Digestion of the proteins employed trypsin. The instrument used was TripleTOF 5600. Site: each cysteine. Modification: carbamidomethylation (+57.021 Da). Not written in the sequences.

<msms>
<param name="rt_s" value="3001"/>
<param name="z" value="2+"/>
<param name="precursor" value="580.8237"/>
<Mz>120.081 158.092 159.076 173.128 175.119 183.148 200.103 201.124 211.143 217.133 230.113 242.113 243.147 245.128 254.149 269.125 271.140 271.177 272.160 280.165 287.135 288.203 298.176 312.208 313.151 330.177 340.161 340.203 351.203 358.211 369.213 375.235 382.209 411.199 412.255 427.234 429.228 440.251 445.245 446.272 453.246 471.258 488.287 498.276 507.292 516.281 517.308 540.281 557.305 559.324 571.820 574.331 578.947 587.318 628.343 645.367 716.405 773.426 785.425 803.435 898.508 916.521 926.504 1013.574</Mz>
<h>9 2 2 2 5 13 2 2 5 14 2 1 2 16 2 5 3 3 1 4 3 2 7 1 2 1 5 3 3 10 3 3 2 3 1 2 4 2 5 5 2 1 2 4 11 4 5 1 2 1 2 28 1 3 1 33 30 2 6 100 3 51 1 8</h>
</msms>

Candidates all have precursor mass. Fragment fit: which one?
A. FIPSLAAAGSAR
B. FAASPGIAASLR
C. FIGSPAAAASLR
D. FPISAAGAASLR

Selected: D, FPISAAGAASLR. Ion matches (b and y): 7 for A, 7 for B, 7 for C and 17 for D.

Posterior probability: 99%
Matched peaks: [(120.081, "imm F"), (158.092, "y1-NH3"), (159.076, "int. SA"), (173.128, "int. IS-CO"), (175.119, "y1"), (183.148, "int. PI-CO"), (200.103, "int. AAG"), (201.124, "int. IS"), (211.143, "int. PI"), (217.133, "a2"), (230.113, "int. SAA"), (245.128, "b2"), (254.149, "int. ISA-H2O"), (271.140, "int. AAGA"), (271.177, "y2-NH3"), (272.160, "int. ISA"), (280.165, "int. PIS-H2O"), (287.135, "int. SAAG"), (288.203, "y2"), (298.176, "int. PIS"), (340.203, "b3-H2O"), (358.211, "b3"), (369.213, "int. PISA"), (375.235, "y3"), (427.234, "b4-H2O"), (440.251, "int. PISAA"), (445.245, "b4"), (446.272, "y4"), (488.287, "a5"), (498.276, "b5-H2O"), (507.292, "y11²⁺"), (516.281, "b5"), (517.308, "y5"), (557.305, "y6-NH3"), (559.324, "a6"), (571.820, "precursor-H2O²⁺"), (574.331, "y6"), (587.318, "b6"), (628.343, "y7-NH3"), (645.367, "y7"), (716.405, "y8"), (785.425, "y9-H2O"), (803.435, "y9"), (898.508, "y10-H2O"), (916.521, "y10"), (1013.574, "y11")]